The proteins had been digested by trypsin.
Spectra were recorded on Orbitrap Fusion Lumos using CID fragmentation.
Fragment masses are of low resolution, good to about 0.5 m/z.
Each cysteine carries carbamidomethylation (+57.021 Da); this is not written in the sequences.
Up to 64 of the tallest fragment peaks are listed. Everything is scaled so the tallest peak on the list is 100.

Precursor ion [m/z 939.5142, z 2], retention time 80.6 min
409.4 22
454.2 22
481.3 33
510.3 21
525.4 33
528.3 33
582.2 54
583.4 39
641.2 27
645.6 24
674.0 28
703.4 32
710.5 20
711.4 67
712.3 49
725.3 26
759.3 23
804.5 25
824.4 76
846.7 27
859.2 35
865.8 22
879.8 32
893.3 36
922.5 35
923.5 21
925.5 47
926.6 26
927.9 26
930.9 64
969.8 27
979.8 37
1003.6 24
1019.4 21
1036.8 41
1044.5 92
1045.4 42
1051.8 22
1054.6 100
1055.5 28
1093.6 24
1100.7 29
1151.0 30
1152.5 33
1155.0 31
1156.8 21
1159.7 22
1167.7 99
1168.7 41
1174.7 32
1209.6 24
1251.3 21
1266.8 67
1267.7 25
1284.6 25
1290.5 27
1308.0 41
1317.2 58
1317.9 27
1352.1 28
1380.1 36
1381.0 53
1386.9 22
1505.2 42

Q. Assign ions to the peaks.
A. b6-18 481.3, y5 582.2, y6 or b8 711.4, y7 824.4, y16^2+ 846.7, y8 925.5, y8 13C 926.6, precursor-18^2+ 930.9, y9 1054.6, y9 13C 1055.5, y10 or b12 1167.7, y11 1266.8, y11 13C 1267.7

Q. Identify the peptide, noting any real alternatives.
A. GEGAAILVLETLEHAQAR
Confidence in the match: confident

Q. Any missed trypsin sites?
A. None present.

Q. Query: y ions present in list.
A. y5, y7, y8, y9, y11 and y16.